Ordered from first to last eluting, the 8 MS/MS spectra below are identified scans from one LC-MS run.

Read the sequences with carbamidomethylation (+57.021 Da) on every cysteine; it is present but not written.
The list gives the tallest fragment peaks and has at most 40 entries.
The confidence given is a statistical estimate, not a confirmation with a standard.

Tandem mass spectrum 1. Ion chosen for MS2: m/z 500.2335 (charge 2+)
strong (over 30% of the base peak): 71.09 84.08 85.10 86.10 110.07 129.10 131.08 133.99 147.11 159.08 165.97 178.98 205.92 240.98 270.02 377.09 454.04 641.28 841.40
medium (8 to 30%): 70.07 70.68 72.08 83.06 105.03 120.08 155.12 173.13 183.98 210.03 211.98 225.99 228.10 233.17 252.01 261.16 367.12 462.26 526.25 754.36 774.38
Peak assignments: 84.08 K-NH3 immonium, 86.10 L/I immonium, 129.10 y1-H2O, 131.08 a2, 147.11 y1, 159.08 b2, 228.10 b3-H2O, 526.25 y4, 641.28 y5, 754.36 y6, 841.40 y7
Candidates, best first:
1. ASSIDSYEK [99%]
Modified residues: none; Chemical formula: C42H66N10O18; Cleavages seen: 5 of 8; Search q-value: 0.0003; Precursor neutral mass: 998.452 Da; Residues whose order the peaks leave open: A1-S2, S6-E8

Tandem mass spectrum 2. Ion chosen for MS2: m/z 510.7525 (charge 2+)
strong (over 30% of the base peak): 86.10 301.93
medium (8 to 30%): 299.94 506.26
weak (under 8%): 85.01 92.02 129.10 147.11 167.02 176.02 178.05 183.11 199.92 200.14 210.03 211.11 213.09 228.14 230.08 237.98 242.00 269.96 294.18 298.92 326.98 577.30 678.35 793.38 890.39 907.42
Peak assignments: 86.10 L/I immonium, 129.10 y1-H2O, 147.11 y1, 200.14 a2, 211.11 b2-NH3, 228.14 b2, 294.18 y2, 506.26 y4, 577.30 y5, 678.35 y6, 793.38 y7, 890.39 y8-NH3, 907.42 y8
Candidates, best first:
1. INDTAPDFK [99%]
Modified residues: none; Chemical formula: C45H69N11O16; Cleavages seen: 7 of 8; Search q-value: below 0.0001; Precursor neutral mass: 1019.490 Da; Residues whose order the peaks leave open: P6-D7

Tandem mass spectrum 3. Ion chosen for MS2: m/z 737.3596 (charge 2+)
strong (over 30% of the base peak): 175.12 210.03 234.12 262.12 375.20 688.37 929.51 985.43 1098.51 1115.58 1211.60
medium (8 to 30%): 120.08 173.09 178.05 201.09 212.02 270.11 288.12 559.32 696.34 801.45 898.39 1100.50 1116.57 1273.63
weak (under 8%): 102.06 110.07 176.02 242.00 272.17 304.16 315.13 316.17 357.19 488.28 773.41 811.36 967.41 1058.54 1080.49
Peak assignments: 102.06 E immonium, 173.09 a2, 175.12 y1, 201.09 b2, 270.11 b3-H2O, 288.12 b3, 304.16 y2, 357.19 y3-H2O, 375.20 y3, 488.28 y4, 559.32 y5, 688.37 y6, 898.39 b9-NH3, 1115.58 y10, 1273.63 y12
Candidates, best first:
1. AESAAEQVEALAER [98%]
Modified residues: none; Chemical formula: C60H100N18O25; Cleavages seen: 9 of 13; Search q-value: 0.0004; Precursor neutral mass: 1472.705 Da; Residues whose order the peaks leave open: A1-E2, A5-V8
Probably co-isolated: NFLLSSDQTYER (2+), giving 262.12 b2, 696.34 y5, 811.36 y6, 985.43 y8, 1098.51 y9, 1211.60 y10

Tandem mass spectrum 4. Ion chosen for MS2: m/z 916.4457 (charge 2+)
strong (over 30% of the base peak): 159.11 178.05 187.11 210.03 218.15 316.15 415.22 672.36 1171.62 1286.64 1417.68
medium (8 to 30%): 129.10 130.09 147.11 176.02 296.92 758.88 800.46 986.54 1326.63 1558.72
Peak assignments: 129.10 y1-H2O, 130.09 y1-NH3, 147.11 y1, 159.11 a2, 187.11 b2, 218.15 y2, 316.15 b3, 415.22 b4, 672.36 y6, 758.88 y14++, 800.46 y7, 986.54 y8, 1171.62 y11, 1286.64 y12, 1417.68 y13
Candidates, best first:
1. SVEVMDGGAWKPIDEAK [99%]
Modified residues: none; Chemical formula: C80H126N20O27S; Cleavages seen: 10 of 16; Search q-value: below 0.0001; Precursor neutral mass: 1830.877 Da; Residues whose order the peaks leave open: S1-V2, G7-A9, P12-E15

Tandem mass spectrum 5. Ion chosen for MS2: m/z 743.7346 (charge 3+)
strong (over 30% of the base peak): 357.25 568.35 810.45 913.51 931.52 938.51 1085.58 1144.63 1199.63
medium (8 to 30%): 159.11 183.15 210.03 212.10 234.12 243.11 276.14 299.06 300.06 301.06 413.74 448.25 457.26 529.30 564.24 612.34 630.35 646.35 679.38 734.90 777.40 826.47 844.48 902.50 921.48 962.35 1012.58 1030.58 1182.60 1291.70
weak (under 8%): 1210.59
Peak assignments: 212.10 int. PN, 243.11 int. QN, 276.14 int. FQ, 357.25 y3, 413.74 b8-H2O++, 457.26 b9-H2O++, 529.30 b5, 568.35 y5, 612.34 b6-H2O, 630.35 b6, 646.35 b12++, 679.38 y6-NH3, 810.45 y7, 826.47 b8-H2O, 844.48 b8, 913.51 b9-H2O, 921.48 y8-NH3, 931.52 b9, 938.51 y8, 1012.58 b10-H2O, 1030.58 b10, 1085.58 y9, 1144.63 b11, 1182.60 y10-NH3, 1199.63 y10, 1291.70 b12
Candidates, best first:
1. KGTELTLTSVNFQNQPNPIK [99%]
Modified residues: none; Chemical formula: C98H161N27O32; Cleavages seen: 10 of 19; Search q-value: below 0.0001; Precursor neutral mass: 2228.182 Da; Residues whose order the peaks leave open: K1-L5, L7-T8, N14-Q15, P16-N17, P18-K20

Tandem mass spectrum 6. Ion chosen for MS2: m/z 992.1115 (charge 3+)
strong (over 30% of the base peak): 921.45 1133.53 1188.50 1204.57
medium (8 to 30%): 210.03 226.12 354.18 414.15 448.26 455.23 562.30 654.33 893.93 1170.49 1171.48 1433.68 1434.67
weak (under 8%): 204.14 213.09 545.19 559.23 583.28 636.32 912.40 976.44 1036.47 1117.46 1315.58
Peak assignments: 204.14 y2, 213.09 int. PD, 226.12 int. PQ, 354.18 int. PQQ, 414.15 b5-NH3, 448.26 y4, 455.23 int. PQQT, 545.19 b6-NH3, 562.30 y5, 583.28 int. PQQTQ, 654.33 int. PQQTQA, 893.93 y16++, 921.45 y8, 1036.47 y9, 1117.46 b12, 1133.53 y10, 1170.49 b13-H2O, 1171.48 b13-NH3, 1188.50 b13, 1204.57 y11, 1433.68 y13
Candidates, best first:
1. QGGGMMGGGQQQAPQQTQAPDPFDNPFGK [90%]
Modified residues: none; Chemical formula: C125H188N38O43S2; Cleavages seen: 10 of 28; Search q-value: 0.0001; Precursor neutral mass: 2973.313 Da; Residues whose order the peaks leave open: Q1-Q12, P14-Q16, T17-Q18, P22-D24, P26-F27, G28-K29

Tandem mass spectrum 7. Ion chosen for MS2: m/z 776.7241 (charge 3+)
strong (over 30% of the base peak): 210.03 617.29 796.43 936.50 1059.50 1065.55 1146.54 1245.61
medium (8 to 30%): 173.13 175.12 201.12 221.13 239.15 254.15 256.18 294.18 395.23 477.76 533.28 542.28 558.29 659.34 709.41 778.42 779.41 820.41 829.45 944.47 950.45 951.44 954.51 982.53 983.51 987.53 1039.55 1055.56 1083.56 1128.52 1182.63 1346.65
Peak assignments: 173.13 int. TV-CO, 201.12 int. TV, 239.15 b2-NH3, 254.15 int. PGV, 256.18 b2, 294.18 y2, 395.23 y3, 533.28 b10-H2O++, 542.28 b10++, 558.29 y4, 659.34 y5, 709.41 b7, 778.42 b8-H2O, 779.41 b8-NH3, 796.43 b8, 829.45 y7, 944.47 y8, 951.44 y17-NH3++, 982.53 b9, 1059.50 y9, 1065.55 b10-H2O, 1083.56 b10, 1128.52 y10-H2O, 1146.54 y10, 1182.63 b11, 1245.61 y11, 1346.65 y12
Candidates, best first:
1. VRPGVAESWTVSDDGLTYTFK [99%]
Modified residues: none; Chemical formula: C105H158N26O34; Cleavages seen: 13 of 20; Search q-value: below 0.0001; Precursor neutral mass: 2327.150 Da; Residues whose order the peaks leave open: V1-R2, P3-E7, G15-L16, F20-K21

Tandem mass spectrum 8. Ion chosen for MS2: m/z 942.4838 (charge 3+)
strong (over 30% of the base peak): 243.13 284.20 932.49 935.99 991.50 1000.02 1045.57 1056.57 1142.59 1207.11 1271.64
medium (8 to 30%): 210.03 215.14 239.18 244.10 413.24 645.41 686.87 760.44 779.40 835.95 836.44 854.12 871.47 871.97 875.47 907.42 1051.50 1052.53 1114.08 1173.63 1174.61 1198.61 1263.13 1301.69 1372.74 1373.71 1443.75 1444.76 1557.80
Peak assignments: 215.14 int. TL, 243.13 int. LE, 284.20 b3, 413.24 b4, 645.41 y5, 686.87 y12++, 760.44 y6, 779.40 y14++, 835.95 y15++, 836.44 y15++ 13C, 871.47 y16++, 875.47 y7, 932.49 y8, 935.99 y17++, 991.50 y18-NH3++, 1000.02 y18++, 1045.57 y9, 1056.57 y19++, 1114.08 y20++, 1142.59 y21++, 1173.63 y10, 1198.61 y22-NH3++, 1207.11 y22++, 1263.13 y23-NH3++, 1271.64 y23++, 1301.69 y11, 1372.74 y12, 1557.80 y14
Candidates, best first:
1. GLLEEGDIQEALNAAQQIGDDTLQKR [99%]
Modified residues: none; Chemical formula: C118H197N35O45; Cleavages seen: 18 of 25; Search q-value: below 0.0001; Precursor neutral mass: 2824.430 Da; Residues whose order the peaks leave open: G1-L3, N13-A14, T22-R26

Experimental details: Digestion was done with trypsin. Which instrument? Q Exactive.